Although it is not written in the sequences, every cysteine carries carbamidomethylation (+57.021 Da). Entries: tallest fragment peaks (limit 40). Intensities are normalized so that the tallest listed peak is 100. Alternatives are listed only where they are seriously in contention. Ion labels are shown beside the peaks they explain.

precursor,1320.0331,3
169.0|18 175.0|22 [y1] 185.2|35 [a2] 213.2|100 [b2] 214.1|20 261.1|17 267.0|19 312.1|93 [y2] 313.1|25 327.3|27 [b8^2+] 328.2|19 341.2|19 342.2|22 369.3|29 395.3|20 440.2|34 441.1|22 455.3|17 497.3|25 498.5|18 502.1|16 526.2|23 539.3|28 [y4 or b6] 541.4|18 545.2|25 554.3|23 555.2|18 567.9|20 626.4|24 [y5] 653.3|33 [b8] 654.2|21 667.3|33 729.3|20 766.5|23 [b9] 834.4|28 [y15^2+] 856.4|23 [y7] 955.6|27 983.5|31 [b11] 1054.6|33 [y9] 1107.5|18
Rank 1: VLVVGAGGLGCPALPYLAGAGVGQIGIVDNDVVETSNLHR
Confidence: 0.90
Other contenders: -
Modifications: only the fixed ones | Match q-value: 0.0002 | Protein: Adenylyltransferase and sulfurtransferase UBA4 (UBA4, P38820) | Position in protein: 70-109 | Order not fixed by the main ion series: V1-L2, V3-G8, G10-C11, P12-I25, G26-D31, E34-T35, S36-L38

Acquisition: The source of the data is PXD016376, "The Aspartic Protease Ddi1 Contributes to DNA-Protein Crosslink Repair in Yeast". The sample was prepared from Saccharomyces cerevisiae. The study asks whether the conserved aspartic protease Ddi1 helps repair DNA-protein crosslinks in budding yeast. Chromatin from yeast lacking WSS1 and DDI1, complemented with either wild-type DDI1 or the protease-dead ddi1-D220A and treated with hydroxyurea, was compared by SILAC proteomics. Conditions of this sample: material: chromatin fraction. Proteolysis was carried out with trypsin. Run on Orbitrap Fusion, fragmented with HCD. Expect fragment mass errors of up to 0.5 m/z.